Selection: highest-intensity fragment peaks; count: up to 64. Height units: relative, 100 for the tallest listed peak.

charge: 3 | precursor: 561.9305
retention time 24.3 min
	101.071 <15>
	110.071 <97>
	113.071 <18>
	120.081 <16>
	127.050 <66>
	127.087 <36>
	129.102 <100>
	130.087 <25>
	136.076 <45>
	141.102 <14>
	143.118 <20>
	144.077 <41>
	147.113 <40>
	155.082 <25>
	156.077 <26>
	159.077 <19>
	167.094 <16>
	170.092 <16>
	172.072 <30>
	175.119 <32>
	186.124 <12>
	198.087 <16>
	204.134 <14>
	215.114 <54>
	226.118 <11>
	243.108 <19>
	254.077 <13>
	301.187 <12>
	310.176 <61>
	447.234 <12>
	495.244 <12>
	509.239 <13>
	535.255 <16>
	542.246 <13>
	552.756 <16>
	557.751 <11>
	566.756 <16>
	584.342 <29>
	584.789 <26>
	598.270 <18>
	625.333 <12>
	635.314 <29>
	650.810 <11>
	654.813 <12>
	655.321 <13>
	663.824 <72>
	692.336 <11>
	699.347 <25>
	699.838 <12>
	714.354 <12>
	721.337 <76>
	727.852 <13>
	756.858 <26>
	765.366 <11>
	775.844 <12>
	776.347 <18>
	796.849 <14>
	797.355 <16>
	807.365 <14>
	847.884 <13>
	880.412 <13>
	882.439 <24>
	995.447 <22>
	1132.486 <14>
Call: (+57.02)-NADGTVRYDSTHYK
Confidence in the match: probable, 85%
Other candidates: something else (unlikely, 15%)
Theoretical neutral mass: 1682.7649 Da
Precursor error: +2.9 ppm
Cleavages seen: 9 of 13
What each peak is: 129.102 y1-18; 110.071 immonium H; 721.337 y12^2; 663.824 y11^2; 310.176 y2; 215.114 a2; 136.076 immonium Y; 144.077 a1; 147.113 y1; 172.072 b1; 635.314 y5; 756.858 y13^2; 584.789 y9^2; 130.087 y1-17; 243.108 b2; 159.077 int. GT; 535.255 y8^2; 654.813 y11-18^2; 447.234 y3

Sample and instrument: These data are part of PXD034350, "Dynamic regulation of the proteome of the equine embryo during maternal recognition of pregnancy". The sample was taken from Equus caballus. Embryo samples concentrated on 10K Amicon filters, short SDS-PAGE, in-gel reduction, alkylation, LysC and trypsin digestion; nano-LC on a 50 cm C18 EasySpray column coupled to a Q Exactive HF-X, data-dependent acquisition, MaxQuant analysis. Sample conditions: material: embryo (conceptus). Enzymatic digestion was performed using trypsin. Acquired with HCD fragmentation.